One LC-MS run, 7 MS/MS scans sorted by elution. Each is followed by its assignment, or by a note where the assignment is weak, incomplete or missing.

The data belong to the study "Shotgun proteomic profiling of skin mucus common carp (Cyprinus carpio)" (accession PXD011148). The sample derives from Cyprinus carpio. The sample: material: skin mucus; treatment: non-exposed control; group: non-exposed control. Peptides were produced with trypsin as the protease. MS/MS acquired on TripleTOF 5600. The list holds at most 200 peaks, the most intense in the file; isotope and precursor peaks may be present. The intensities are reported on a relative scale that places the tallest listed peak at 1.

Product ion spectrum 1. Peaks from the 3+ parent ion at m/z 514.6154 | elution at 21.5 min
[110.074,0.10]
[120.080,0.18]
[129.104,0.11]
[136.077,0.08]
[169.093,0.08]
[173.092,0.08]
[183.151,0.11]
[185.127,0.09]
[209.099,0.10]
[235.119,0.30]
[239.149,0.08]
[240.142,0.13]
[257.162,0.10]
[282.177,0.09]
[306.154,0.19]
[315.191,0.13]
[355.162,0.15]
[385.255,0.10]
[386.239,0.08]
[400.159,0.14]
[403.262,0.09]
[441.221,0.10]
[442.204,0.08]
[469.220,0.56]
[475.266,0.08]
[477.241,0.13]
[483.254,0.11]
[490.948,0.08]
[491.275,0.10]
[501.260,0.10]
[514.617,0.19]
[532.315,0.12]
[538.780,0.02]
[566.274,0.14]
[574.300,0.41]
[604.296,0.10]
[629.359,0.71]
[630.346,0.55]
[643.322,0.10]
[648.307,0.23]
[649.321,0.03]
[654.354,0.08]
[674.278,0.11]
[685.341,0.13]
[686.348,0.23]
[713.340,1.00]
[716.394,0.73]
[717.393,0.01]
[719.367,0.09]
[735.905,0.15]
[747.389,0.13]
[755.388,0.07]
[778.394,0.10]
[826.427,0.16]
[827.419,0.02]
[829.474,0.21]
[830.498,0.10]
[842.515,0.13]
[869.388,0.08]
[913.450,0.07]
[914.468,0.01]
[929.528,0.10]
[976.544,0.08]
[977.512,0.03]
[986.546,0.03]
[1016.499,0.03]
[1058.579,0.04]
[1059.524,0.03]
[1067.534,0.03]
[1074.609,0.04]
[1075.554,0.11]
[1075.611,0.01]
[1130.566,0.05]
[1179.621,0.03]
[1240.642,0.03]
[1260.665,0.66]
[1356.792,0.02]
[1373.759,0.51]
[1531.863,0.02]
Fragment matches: -
Candidate peptides: no confident match

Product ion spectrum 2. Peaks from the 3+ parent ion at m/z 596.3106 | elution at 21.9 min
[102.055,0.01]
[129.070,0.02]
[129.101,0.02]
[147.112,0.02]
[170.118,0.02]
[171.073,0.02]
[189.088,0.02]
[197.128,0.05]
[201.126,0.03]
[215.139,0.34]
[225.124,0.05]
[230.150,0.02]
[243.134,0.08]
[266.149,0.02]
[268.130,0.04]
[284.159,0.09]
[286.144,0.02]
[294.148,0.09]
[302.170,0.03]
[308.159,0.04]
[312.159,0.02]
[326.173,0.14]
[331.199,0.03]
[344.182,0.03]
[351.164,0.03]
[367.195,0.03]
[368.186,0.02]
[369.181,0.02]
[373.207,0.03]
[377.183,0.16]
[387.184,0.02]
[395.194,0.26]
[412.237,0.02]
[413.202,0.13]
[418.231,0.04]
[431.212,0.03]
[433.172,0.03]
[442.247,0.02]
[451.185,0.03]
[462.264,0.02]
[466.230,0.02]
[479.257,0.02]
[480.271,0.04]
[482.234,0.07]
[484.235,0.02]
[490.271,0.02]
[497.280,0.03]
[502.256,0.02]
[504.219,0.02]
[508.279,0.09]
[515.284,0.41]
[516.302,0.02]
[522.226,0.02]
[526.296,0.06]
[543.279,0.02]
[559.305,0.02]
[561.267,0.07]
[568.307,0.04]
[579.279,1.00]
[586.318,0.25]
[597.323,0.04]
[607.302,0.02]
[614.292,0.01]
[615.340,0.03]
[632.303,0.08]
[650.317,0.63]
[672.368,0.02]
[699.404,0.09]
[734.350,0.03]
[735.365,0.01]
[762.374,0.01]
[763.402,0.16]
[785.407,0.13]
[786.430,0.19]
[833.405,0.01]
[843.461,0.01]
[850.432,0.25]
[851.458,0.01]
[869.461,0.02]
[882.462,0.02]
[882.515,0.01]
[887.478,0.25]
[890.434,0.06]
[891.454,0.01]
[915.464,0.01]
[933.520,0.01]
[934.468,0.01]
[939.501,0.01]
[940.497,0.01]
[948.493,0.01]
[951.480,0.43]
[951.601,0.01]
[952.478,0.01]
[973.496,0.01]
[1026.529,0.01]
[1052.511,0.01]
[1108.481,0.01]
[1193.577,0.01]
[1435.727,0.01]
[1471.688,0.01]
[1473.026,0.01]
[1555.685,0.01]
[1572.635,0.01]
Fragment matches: 147.11 y1 +K, 331.20 y3 +SP, 418.23 y4 +S, 515.28 y5 +P, 586.32 y6 +A, 915.46 y9 +SNQ, 843.46 y17^2+, 215.14 b2 +TL, 480.27 b10^2+, 129.10 y1-H2O, 497.28 y5-H2O, 568.31 y6-H2O, 197.13 b2-H2O
Candidate peptides: {"TLGSLKNSASNQAPSSPK": "high"}
Calculated mass: 1785.9221 Da
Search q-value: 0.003

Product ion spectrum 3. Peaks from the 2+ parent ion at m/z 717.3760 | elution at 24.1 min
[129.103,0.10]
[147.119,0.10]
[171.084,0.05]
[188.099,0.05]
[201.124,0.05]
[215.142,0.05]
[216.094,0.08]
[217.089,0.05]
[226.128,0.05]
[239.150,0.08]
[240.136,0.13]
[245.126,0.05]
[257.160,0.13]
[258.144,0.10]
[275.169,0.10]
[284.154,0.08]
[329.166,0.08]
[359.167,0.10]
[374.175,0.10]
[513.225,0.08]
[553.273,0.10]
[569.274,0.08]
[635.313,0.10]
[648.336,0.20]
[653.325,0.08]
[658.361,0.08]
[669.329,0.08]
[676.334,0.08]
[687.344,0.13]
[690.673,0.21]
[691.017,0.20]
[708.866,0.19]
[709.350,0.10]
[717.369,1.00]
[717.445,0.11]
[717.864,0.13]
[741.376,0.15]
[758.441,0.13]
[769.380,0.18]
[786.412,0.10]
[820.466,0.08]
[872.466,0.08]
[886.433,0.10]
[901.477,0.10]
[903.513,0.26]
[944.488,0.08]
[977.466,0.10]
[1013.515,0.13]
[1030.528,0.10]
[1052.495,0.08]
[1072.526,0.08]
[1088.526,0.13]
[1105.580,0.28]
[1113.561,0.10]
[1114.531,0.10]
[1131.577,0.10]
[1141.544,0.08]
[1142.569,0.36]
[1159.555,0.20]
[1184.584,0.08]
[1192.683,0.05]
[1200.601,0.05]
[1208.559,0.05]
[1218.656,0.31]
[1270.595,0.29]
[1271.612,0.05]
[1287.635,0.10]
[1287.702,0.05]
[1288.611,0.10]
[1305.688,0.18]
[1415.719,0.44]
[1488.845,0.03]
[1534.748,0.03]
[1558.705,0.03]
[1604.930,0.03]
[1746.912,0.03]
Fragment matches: 275.17 y2 +QK, 648.34 y5 +PFE, 903.51 y7 +RV, 1105.58 y9 +SD, 1218.66 y10 +I, 1305.69 y11 +S, 216.09 b2 +QS, 687.34 b6, 786.41 b7 +V, 1030.53 b9 +PF, 1159.56 b10 +E, 1287.64 b11 +Q, 129.10 y1-H2O, 257.16 y2-H2O, 258.14 y2-NH3, 1088.53 y9-NH3, 513.23 b5-H2O, 669.33 b6-H2O, 769.38 b7-NH3, 1013.52 b9-NH3, 1141.54 b10-H2O, 1142.57 b10-NH3, 1270.60 b11-NH3, 635.31 b11-H2O^2+, 1131.58 a10, 708.87 parent-NH3^2+, 717.37 parent^2+, 201.12 SI internal, 359.17 SDR internal
Candidate peptides: {"QSISDRVPFEQK": "very high"}
Calculated mass: 1432.7310 Da
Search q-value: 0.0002

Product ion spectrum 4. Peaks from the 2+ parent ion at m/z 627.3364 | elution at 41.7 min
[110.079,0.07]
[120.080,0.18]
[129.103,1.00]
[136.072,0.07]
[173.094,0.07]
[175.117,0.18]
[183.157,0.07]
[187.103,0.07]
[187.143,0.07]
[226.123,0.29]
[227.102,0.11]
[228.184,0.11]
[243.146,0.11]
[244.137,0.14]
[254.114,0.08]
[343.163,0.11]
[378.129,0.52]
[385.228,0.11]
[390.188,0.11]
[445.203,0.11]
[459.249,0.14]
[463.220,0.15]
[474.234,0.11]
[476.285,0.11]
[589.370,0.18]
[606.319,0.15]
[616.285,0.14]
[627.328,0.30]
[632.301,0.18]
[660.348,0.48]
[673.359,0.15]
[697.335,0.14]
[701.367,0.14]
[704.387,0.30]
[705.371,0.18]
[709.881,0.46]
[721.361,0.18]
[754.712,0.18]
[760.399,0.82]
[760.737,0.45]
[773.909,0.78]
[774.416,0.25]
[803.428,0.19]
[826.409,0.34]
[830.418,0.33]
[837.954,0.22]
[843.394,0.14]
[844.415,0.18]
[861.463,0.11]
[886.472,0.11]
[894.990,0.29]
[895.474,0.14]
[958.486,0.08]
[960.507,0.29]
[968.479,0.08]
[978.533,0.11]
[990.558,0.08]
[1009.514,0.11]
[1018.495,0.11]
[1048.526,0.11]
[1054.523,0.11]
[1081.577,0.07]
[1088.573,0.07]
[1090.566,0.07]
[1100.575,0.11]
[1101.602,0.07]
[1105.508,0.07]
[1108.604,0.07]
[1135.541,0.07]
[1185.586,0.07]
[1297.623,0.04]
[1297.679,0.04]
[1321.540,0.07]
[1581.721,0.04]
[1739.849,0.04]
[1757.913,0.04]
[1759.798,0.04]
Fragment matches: -
Candidate peptides: no confident match

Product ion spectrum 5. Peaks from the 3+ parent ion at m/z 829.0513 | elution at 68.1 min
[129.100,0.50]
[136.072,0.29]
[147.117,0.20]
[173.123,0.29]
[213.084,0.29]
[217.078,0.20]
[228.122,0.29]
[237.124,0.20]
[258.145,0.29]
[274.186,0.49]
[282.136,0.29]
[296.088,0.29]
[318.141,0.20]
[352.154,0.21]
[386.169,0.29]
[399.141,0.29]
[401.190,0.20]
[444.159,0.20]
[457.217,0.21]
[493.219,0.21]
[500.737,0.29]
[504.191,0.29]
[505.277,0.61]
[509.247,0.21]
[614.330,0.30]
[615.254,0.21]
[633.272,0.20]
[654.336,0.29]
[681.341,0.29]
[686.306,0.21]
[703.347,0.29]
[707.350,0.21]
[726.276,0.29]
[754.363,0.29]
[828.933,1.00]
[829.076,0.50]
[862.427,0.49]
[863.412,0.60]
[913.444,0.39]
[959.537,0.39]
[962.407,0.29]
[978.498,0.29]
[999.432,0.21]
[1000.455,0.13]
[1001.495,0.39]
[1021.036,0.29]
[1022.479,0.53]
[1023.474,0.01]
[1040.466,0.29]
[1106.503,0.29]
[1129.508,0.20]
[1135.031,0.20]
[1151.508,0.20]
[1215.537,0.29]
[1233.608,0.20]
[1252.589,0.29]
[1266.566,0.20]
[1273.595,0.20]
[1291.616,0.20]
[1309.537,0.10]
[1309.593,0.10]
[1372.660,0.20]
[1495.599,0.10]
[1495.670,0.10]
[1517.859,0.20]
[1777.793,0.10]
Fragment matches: -
Candidate peptides: unassigned

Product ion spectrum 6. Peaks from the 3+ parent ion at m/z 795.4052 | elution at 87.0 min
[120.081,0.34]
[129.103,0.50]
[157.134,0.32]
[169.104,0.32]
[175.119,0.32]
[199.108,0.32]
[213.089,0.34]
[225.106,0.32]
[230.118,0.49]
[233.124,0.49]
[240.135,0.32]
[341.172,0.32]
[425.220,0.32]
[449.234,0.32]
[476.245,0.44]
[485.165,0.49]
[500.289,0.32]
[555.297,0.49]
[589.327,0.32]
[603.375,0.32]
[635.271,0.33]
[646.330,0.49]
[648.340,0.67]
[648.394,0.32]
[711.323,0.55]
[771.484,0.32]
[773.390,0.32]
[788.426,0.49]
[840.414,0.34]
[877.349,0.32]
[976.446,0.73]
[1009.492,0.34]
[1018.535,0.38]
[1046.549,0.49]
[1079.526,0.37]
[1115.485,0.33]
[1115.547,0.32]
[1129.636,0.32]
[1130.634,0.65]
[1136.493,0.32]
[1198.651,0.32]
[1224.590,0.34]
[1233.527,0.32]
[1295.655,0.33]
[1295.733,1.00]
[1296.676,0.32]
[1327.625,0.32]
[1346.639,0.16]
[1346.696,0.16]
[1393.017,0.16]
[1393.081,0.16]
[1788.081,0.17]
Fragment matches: 175.12 y1 +R, 476.25 y4 +SVD, 589.33 y5 +I, 788.43 y8 +AAG, 1198.65 y12, 648.34 y13^2+ +P, 976.45 b8, 230.12 y4-NH3^2+
Candidate peptides: {"NQVLDYNEIPPALEAAGISVDR": "high"}
Calculated mass: 2383.2020 Da
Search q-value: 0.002

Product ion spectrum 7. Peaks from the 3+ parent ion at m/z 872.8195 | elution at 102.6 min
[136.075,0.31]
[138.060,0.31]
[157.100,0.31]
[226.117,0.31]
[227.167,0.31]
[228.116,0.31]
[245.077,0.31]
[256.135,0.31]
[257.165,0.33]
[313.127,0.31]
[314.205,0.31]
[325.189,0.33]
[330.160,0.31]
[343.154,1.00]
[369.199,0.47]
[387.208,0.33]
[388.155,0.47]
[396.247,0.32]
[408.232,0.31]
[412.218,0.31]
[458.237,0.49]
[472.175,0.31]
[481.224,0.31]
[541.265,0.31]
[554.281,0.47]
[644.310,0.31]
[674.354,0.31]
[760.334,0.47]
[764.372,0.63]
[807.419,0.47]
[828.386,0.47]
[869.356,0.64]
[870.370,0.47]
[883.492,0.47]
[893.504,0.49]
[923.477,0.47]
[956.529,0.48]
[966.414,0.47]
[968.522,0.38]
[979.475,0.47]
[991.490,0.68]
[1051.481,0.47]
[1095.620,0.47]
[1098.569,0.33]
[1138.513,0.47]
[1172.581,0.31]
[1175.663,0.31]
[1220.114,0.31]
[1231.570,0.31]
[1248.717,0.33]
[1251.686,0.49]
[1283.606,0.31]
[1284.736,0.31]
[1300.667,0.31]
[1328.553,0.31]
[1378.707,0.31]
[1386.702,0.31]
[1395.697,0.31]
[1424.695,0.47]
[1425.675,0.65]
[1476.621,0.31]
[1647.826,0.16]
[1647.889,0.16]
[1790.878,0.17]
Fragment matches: -
Candidate peptides: none found